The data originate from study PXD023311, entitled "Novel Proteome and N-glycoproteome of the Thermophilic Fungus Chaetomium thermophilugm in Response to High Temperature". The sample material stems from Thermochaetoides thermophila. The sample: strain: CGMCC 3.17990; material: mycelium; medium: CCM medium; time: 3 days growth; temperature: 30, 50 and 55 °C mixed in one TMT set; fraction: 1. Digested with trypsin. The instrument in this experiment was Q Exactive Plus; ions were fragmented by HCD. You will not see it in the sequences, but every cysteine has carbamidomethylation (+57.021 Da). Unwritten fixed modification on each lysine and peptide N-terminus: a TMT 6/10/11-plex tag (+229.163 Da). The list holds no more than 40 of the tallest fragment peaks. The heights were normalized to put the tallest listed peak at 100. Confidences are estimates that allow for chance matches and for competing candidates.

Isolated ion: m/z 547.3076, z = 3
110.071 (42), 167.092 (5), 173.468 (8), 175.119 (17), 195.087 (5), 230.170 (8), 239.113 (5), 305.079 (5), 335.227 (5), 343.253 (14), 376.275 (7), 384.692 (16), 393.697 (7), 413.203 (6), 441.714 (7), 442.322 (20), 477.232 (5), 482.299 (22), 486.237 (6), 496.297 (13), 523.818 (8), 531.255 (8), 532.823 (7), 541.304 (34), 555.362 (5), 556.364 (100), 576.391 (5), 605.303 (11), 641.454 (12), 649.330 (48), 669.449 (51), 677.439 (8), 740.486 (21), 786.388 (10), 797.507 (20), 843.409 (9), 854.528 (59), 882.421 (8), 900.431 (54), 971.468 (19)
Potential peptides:
- LVNLAGGHTPFER (confidence 99%)
Mods: only the fixed ones; Formula: C71[13C]4H119N20[15N]O20; Calculated mass: 1638.9045 Da; Precursor error: -2.1 ppm; Share of listed intensity explained: 88%; Cleavages seen: 9 of 12; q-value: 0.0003; From protein: Putative UPF0619 GPI-anchored membrane protein (CTHT_0072360, G0SFW3); Location: 53-65; Residues the ladder does not order: T9-E12
Fragment ions:
110.071,H immonium
167.092,internal GH-CO
175.119,y1
195.087,internal GH
230.170,cleaved tag
239.113,internal HT
343.253,b1
384.692,y6-H2O++
393.697,y6++
413.203,y7-H2O++
441.714,y8-H2O++
442.322,b2
477.232,y9-H2O++
486.237,y9++
496.297,b8++
531.255,y4-NH3
541.304,p-H2O+++
556.364,b3
641.454,a4
649.330,y5
669.449,b4
740.486,b5
786.388,y6
797.507,b6
843.409,y7
854.528,b7
882.421,y8-H2O
900.431,y8
971.468,y9